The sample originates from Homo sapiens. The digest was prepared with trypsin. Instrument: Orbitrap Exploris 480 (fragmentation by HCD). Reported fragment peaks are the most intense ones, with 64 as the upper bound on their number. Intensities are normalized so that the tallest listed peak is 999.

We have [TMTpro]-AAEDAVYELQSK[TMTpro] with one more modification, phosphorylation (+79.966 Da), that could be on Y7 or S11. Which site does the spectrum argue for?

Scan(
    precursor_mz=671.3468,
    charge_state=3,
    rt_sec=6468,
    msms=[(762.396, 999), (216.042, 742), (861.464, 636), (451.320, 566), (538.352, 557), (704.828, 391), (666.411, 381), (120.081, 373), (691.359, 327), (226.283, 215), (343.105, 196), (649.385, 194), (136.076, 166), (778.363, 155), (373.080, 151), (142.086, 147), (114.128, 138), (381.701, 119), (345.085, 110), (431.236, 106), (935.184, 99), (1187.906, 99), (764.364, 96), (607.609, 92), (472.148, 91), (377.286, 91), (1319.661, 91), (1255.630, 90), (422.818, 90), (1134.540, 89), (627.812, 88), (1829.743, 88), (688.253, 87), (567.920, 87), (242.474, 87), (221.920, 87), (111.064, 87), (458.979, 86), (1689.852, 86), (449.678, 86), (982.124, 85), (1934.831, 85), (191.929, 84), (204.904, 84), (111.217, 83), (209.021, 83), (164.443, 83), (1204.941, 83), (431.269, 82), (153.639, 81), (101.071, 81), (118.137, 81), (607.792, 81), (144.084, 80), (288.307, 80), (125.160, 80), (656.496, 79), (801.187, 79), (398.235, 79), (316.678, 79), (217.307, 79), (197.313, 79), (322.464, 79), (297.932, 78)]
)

Site: Y7. Peptide: [TMTpro]-AAEDAVY[Phospho]ELQSK[TMTpro]. Putting the modification on Y7 matches y2 at 538.352 and y3 at 666.411; putting it on S11 does not.

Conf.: 0.99
Peak annotations: {"762.396": "b5", "216.042": "immonium Y(ph)", "861.464": "b6", "451.320": "y1", "538.352": "y2", "666.411": "y3", "691.359": "b4", "649.385": "y3-NH3", "136.076": "immonium Y", "472.148": "VY[Phospho]E internal", "1134.540": "y6-NH3", "101.071": "immonium Q"}